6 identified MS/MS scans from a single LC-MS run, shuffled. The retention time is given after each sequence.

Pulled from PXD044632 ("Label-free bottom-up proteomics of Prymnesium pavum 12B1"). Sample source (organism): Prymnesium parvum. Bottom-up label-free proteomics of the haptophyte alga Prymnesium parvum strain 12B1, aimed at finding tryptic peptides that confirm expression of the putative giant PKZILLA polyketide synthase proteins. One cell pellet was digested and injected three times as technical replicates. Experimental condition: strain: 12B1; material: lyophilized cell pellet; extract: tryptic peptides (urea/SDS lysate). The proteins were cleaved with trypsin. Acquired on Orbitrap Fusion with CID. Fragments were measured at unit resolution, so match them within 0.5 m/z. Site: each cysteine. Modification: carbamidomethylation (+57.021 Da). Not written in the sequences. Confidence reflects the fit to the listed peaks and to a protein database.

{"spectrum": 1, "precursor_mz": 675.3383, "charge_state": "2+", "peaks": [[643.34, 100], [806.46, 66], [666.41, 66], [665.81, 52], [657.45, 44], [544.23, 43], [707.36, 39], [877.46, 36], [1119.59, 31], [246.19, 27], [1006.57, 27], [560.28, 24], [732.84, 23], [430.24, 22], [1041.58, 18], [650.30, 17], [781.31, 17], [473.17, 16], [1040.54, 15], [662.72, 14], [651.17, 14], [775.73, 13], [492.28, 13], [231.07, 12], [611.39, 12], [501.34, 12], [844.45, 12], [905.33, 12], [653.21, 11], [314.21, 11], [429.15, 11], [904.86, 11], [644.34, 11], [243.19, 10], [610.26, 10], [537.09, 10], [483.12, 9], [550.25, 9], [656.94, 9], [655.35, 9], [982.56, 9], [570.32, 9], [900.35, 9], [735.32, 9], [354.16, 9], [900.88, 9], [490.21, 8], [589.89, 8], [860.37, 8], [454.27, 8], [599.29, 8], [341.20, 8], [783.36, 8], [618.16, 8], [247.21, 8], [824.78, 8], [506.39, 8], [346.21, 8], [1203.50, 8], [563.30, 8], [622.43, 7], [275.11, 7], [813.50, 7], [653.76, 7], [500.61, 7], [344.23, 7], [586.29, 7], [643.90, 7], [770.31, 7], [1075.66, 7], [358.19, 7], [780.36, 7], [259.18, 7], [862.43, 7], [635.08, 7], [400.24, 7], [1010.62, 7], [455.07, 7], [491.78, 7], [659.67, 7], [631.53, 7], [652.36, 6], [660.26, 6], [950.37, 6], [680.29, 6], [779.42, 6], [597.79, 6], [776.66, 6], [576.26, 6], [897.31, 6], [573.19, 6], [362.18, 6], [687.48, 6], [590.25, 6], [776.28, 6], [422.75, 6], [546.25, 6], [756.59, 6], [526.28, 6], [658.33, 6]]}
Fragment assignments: 275.11 -> y2 +QK, 346.21 -> y3 +A, 546.25 -> y5 +EA, 643.34 -> y6 +P, 806.46 -> y7 +Y, 877.46 -> y8 +A, 1006.57 -> y9 +E, 1119.59 -> y10 +L, 560.28 -> y10++, 231.07 -> b2 +MV, 344.23 -> b3 +L, 473.17 -> b4 +E, 544.23 -> b5 +A, 707.36 -> b6 +Y, 1075.66 -> b10, 1203.50 -> b11 +Q, 400.24 -> y4-NH3, 526.28 -> b5-H2O, 666.41 -> precursor-H2O++
Best match: MVLEAYPEAAQK, confident, 99%
Eluted at 64.0 min

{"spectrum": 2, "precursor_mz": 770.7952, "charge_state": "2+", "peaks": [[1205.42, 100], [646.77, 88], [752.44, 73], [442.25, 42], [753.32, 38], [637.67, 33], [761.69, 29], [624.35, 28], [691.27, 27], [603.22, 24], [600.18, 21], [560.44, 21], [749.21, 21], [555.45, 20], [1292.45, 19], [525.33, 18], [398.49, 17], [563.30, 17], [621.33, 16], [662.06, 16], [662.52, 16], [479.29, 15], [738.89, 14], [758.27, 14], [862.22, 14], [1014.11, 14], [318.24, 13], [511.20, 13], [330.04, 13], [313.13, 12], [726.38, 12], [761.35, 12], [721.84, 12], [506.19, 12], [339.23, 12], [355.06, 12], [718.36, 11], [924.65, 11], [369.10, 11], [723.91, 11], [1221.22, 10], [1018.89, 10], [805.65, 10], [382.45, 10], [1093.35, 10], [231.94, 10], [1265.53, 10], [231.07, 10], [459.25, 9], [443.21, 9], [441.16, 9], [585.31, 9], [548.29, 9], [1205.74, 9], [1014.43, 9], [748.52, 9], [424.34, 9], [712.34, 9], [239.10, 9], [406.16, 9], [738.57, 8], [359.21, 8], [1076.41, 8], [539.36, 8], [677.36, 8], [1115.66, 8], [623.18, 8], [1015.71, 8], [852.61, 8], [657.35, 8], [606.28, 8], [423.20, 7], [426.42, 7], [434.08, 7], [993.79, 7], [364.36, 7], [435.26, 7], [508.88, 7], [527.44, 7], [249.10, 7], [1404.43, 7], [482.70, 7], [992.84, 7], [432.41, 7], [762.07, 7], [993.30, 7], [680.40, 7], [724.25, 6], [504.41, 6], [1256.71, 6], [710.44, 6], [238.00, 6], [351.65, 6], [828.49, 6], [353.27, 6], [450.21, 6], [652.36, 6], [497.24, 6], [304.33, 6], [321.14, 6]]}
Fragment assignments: 563.30 -> y5, 749.21 -> y7 +GE, 993.30 -> y9 +DE, 497.24 -> y9++, 1205.42 -> y11 +PD, 603.22 -> y11++, 1292.45 -> y12 +S, 646.77 -> y12++, 249.10 -> b2 +FT, 548.29 -> b5 +SPD, 1093.35 -> b10, 1265.53 -> b12 +GD, 637.67 -> y12-H2O++, 231.07 -> b2-H2O, 318.24 -> b3-H2O, 761.69 -> precursor-H2O++
Best match: FTSPDDEGEDGDEK, confident, 99%
Eluted at 32.5 min

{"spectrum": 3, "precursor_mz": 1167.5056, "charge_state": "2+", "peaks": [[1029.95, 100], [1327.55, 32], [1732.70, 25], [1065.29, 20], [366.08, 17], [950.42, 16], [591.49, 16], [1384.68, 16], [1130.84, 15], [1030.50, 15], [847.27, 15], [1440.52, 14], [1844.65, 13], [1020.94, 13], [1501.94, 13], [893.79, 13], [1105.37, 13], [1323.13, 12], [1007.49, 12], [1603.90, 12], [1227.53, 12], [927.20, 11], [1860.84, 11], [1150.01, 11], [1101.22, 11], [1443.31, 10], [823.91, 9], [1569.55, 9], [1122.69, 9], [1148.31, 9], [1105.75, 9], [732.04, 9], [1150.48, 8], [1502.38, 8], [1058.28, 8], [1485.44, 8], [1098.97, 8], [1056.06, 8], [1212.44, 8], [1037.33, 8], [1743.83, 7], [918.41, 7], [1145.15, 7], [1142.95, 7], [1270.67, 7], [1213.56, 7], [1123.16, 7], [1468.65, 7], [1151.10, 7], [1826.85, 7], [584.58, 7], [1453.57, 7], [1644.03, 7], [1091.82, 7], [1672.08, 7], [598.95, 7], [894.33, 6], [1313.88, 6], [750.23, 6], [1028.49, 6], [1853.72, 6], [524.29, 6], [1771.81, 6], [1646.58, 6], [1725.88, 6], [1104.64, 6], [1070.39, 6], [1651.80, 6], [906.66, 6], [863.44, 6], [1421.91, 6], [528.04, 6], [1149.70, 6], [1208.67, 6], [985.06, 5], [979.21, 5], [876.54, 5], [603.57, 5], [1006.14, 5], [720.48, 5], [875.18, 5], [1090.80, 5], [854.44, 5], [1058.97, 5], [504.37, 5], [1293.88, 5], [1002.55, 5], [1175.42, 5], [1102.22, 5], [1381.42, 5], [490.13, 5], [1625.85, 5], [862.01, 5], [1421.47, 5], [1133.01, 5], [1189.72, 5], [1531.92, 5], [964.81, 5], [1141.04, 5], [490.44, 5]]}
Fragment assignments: 490.13 -> y4, 591.49 -> y5 +T, 720.48 -> y6 +E, 950.42 -> y8 +TE, 1065.29 -> y9 +D, 1212.44 -> y10 +F, 1327.55 -> y11 +D, 1440.52 -> y12 +L, 1603.90 -> y13 +Y, 1732.70 -> y14 +E, 1860.84 -> y16 +GA, 1029.95 -> y18++ +PT, 894.33 -> b8, 1007.49 -> b9 +L, 1122.69 -> b10 +D, 1384.68 -> b12 +FD, 1485.44 -> b13 +T, 1743.83 -> b15 +EE, 1844.65 -> b16 +T, 1020.94 -> y18-H2O++, 876.54 -> b8-H2O, 1104.64 -> b10-H2O, 1105.37 -> b10-NH3, 1468.65 -> b13-NH3, 1725.88 -> b15-H2O, 1826.85 -> b16-H2O, 1213.56 -> y10 M+1
Best match: FQPTGAEYLDFDTEETPDMK, confident, 99%
Eluted at 97.7 min

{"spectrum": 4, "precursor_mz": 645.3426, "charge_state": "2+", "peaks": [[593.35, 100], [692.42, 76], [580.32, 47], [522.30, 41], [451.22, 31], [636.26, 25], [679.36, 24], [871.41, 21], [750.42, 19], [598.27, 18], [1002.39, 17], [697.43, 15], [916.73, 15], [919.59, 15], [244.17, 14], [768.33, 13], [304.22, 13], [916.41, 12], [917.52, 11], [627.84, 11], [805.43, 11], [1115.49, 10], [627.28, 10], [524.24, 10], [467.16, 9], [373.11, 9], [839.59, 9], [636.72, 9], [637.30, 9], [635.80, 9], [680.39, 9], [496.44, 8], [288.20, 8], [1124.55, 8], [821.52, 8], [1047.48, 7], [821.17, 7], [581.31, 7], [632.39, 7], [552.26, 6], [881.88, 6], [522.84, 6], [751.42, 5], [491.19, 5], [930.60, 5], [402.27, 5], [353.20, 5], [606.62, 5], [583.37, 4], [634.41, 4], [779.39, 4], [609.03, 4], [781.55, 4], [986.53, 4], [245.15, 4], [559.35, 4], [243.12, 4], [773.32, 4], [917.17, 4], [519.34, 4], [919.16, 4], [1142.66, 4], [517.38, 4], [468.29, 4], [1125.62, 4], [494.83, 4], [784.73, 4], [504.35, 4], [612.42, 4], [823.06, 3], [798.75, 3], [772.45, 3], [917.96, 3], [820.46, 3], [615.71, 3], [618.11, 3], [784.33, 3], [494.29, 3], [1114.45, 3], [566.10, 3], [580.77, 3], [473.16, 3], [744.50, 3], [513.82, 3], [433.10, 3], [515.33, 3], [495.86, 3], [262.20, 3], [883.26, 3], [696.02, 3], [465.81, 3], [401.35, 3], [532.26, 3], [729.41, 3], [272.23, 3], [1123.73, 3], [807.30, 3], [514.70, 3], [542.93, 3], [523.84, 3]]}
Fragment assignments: 304.22 -> y2 +ER, 451.22 -> y3 +F, 522.30 -> y4 +A, 593.35 -> y5 +A, 692.42 -> y6 +V, 805.43 -> y7 +L, 919.59 -> y8 +N, 524.24 -> y9++ +Q, 243.12 -> b2 +EL, 598.27 -> b5 +QNL, 697.43 -> b6 +V, 768.33 -> b7 +A, 839.59 -> b8 +A, 986.53 -> b9 +F, 1115.49 -> b10 +E, 1142.66 -> y10-H2O, 353.20 -> b3-H2O, 467.16 -> b4-H2O, 580.32 -> b5-H2O, 679.36 -> b6-H2O, 750.42 -> b7-H2O, 821.52 -> b8-H2O, 636.26 -> precursor-H2O++
Best match: ELQNLVAAFER, confident, 99%
Eluted at 99.7 min

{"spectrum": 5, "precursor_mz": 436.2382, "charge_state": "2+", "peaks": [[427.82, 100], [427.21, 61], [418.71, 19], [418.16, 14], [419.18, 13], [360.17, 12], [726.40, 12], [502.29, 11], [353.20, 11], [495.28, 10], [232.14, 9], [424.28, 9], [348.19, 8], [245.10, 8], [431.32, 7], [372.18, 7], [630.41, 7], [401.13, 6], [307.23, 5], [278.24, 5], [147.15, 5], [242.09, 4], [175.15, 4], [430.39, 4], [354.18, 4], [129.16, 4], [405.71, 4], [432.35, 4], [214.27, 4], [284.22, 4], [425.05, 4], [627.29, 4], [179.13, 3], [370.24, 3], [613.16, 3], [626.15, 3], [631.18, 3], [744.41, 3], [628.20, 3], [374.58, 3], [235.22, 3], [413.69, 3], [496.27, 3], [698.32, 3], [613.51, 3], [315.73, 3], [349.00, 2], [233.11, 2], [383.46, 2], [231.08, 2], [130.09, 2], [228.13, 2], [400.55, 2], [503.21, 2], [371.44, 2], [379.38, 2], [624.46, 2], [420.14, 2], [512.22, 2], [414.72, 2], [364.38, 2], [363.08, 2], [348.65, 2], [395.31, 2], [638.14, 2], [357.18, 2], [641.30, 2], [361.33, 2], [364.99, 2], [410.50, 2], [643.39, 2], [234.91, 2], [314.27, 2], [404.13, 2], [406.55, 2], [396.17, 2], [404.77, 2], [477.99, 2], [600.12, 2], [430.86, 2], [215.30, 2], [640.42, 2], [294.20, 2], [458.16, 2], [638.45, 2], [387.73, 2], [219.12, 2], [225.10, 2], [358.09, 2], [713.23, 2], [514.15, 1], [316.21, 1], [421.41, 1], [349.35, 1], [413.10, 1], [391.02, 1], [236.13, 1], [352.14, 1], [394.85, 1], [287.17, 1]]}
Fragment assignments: 175.15 -> y1 +R, 232.14 -> y2 +G, 360.17 -> y3 +Q, 431.32 -> y4 +A, 502.29 -> y5 +A, 630.41 -> y6 +Q, 242.09 -> b2 +QL, 370.24 -> b3 +Q, 512.22 -> b5 +AA, 726.40 -> y7-NH3, 353.20 -> b3-NH3, 424.28 -> b4-NH3, 495.28 -> b5-NH3, 427.21 -> precursor-H2O++, 361.33 -> y3 M+1, 496.27 -> b5-NH3 M+1, 503.21 -> y5 M+1
Best match: QLQAAQGR, confident, 99%
Eluted at 8.6 min

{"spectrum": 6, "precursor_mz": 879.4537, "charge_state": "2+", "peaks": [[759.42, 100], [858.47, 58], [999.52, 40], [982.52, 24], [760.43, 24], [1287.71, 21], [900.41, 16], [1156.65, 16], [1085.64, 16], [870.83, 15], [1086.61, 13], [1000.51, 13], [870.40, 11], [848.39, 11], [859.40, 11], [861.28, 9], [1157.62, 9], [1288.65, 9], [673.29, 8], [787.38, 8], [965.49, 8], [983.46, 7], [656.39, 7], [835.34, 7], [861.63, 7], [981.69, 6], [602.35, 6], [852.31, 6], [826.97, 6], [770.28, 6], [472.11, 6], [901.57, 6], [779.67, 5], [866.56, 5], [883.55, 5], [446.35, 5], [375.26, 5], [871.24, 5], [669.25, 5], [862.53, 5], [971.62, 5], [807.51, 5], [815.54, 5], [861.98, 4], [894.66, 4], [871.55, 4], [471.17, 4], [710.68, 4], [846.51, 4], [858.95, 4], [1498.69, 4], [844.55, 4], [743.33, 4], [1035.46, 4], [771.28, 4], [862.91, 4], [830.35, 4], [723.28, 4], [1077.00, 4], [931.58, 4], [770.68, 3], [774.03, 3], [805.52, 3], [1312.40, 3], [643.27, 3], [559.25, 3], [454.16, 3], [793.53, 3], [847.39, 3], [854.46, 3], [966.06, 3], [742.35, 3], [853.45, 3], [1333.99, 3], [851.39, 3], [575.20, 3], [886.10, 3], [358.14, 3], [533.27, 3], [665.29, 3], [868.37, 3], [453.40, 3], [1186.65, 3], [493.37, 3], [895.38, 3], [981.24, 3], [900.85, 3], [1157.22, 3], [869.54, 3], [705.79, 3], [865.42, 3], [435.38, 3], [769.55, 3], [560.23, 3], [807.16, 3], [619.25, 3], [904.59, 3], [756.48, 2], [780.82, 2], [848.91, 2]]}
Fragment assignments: 375.26 -> y3 +DIK, 446.35 -> y4 +A, 759.42 -> y7 +PSE, 858.47 -> y8 +V, 1085.64 -> y10 +NI, 1156.65 -> y11 +A, 1287.71 -> y12 +M, 471.17 -> b5, 602.35 -> b6 +M, 673.29 -> b7 +A, 787.38 -> b8 +N, 900.41 -> b9 +I, 999.52 -> b10 +V, 1498.69 -> b15, 454.16 -> b5-NH3, 656.39 -> b7-NH3, 982.52 -> b10-NH3, 870.40 -> precursor-H2O++, 760.43 -> y7 M+1, 983.46 -> b10-NH3 M+1, 1000.51 -> b10 M+1, 1086.61 -> y10 M+1, 1288.65 -> y12 M+1
Best match: ISGNVMANIVPSEADIK, confident, 99%
Eluted at 91.2 min